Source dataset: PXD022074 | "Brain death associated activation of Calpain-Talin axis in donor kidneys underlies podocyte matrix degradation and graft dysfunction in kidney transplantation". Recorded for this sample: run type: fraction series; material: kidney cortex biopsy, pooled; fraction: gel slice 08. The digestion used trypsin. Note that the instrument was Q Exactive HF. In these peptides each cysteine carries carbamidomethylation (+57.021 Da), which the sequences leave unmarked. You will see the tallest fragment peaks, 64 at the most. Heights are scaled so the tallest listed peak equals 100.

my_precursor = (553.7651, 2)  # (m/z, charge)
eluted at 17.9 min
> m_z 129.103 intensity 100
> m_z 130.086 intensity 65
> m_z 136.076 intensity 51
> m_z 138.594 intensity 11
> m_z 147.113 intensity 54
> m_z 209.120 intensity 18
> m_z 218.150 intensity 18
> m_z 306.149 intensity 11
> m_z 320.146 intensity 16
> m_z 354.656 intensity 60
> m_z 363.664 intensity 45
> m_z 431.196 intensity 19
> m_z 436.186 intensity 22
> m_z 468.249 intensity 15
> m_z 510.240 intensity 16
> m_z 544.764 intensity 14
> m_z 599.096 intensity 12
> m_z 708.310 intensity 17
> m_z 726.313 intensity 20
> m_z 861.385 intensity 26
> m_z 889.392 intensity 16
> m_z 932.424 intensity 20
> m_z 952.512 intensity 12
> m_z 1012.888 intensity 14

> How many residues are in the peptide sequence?
Its length is 9 residues.

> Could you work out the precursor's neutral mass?
By the relation M = (m/z − 1.00728) × 2, M is 1105.516 Da.

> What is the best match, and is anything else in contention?
1. ERSHESYAK	very high

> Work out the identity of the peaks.
147.113 y(1), 218.150 y(2), 468.249 y(4), 510.240 b(4), 320.146 b(5)++, 726.313 b(6), 363.664 b(6)++, 889.392 b(7), 129.103 y(1)-H2O, 130.086 y(1)-NH3, 708.310 b(6)-H2O, 354.656 b(6)-H2O++, 436.186 b(7)-H2O++, 861.385 a(7), 544.764 precursor-H2O++, 136.076 Y immonium